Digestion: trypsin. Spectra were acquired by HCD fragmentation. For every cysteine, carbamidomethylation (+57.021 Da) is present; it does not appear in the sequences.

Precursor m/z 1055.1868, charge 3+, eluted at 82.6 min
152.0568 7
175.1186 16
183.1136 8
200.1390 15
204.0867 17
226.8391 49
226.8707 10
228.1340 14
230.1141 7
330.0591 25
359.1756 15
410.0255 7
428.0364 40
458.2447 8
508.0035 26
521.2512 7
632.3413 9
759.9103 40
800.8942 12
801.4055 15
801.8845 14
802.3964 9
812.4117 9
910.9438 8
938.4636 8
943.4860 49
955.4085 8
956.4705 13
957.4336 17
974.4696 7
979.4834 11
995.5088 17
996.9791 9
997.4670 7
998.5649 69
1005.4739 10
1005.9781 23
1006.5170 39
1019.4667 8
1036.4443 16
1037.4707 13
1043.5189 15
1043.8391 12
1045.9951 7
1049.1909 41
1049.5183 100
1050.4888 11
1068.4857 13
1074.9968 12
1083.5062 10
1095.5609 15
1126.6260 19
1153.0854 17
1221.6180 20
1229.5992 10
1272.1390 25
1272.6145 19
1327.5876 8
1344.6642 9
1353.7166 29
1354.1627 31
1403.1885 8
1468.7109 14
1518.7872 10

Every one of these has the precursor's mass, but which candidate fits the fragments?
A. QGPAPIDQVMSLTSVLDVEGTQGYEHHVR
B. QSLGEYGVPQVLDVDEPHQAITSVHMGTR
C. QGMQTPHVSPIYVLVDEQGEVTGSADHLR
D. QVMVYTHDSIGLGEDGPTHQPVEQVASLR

D, i.e. QVMVYTHDSIGLGEDGPTHQPVEQVASLR. Count of matched b and y ions: 1 for A, 1 for B, 1 for C and 19 for D.

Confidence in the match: high, 99%
Ion assignments:
175.1186	y(1)
200.1390	a(2)
228.1340	b(2)
359.1756	b(3)
458.2447	b(4)
632.3413	y(11) 2+
759.9103	y(14) 2+
979.4834	y(27) 3+
995.5088	y(19) 2+
998.5649	y(9)
1019.4667	b(19) 2+
1043.5189	y(20)-NH3 2+
1049.1909	precursor-H2O 3+
1049.5183	precursor-NH3 3+
1074.9968	b(20)-NH3 2+
1083.5062	b(20) 2+
1095.5609	y(21) 2+
1126.6260	y(10)
1153.0854	y(22) 2+
1221.6180	y(23) 2+
1272.1390	y(24) 2+
1344.6642	b(12)
1403.1885	y(26) 2+
1468.7109	y(27) 2+
1518.7872	y(14)